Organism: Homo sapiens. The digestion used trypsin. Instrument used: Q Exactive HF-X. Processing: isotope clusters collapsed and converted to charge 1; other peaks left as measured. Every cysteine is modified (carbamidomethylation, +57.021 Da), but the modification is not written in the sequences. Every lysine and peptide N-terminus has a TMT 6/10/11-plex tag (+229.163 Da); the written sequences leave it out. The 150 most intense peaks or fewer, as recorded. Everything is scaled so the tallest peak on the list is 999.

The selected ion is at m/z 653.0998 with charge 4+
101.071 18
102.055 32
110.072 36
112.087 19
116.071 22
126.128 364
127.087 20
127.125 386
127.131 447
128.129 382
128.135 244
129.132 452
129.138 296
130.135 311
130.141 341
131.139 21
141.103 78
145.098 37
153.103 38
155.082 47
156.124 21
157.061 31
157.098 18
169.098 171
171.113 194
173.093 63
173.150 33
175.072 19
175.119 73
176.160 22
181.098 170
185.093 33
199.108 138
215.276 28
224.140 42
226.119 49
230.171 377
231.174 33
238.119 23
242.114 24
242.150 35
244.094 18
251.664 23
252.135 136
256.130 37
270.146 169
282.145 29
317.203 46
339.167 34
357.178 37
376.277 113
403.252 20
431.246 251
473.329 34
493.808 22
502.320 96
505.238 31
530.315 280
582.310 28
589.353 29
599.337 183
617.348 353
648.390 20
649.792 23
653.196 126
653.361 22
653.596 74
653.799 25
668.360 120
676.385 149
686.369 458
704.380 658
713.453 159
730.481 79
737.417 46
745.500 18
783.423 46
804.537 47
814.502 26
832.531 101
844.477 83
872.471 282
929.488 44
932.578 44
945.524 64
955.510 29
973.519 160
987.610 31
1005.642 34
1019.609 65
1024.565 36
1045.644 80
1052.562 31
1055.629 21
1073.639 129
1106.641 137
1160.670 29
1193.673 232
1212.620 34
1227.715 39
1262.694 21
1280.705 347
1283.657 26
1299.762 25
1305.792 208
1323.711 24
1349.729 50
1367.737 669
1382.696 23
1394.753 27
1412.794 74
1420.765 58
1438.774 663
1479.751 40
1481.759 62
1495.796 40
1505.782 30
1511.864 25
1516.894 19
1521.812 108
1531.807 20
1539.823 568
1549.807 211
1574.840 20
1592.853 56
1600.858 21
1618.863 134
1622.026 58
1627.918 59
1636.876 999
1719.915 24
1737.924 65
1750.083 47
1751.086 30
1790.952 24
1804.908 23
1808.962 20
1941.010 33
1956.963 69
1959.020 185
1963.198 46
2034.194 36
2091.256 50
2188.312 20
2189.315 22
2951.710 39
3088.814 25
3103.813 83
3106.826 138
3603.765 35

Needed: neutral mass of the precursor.
With 1.00728 as the proton mass, (m/z − 1.00728) × 4 = 2608.370 Da.

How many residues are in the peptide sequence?
22 residues in total.

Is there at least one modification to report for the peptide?
Modifications to report: none.

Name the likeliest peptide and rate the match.
1. SNVSSPATPTASSSSSTTPTRK [0.99]

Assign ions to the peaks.
y1 +K = 376.277; y4 +PTR = 730.481; y6 +TT = 932.578; y7 +S = 1019.609; y8 +S = 1106.641; y9 +S = 1193.673; y10 +S = 1280.705; y11 +S = 1367.737; y12 +A = 1438.774; y13 +T = 1539.823; y14 +P = 1636.876; y15 +T = 1737.924; y16 +A = 1808.962; b1 +S = 317.203; b2 +N = 431.246; b3 +V = 530.315; b4 +S = 617.348; b5 +S = 704.380; b7 +PA = 872.471; b8 +T = 973.519; y4-17 = 713.453; y5-17 = 814.502; y10-18 = 1262.694; y11-18 = 1349.729; y12-18 = 1420.765; y13-18 = 1521.812; y14-18 = 1618.863; y15-18 = 1719.915; y16-18 = 1790.952; b4-18 = 599.337; b5-18 = 686.369; b6-18 = 783.423; b8-18 = 955.510; b9-18 = 1052.562; a2 = 403.252; a3 = 502.320; a4 = 589.353; a5 = 676.385; a7 = 844.477; a8 = 945.524; int PA-28 = 141.103; int AT-28 = 145.098; int AT-18 = 155.082; int SS-18 = 157.061; int SP-28 = 157.098; int PA = 169.098; int TP-28 = 171.113; int AT = 173.093; int SS = 175.072; int TP-18 = 181.098; int SP = 185.093; int TP = 199.108; int SPA-18 = 238.119; int PAT-18 = 252.135; int SPA = 256.130; int PAT = 270.146; int SPAT = 357.178; imm(R-17) = 112.087; whole tag = 230.171; tag reporter = 126.128; tag reporter = 127.125; tag reporter = 127.131; tag reporter = 128.129; tag reporter = 128.135; tag reporter = 129.132; tag reporter = 129.138; tag reporter = 130.135; tag reporter = 130.141; tag reporter = 131.139; whole tag isotope = 231.174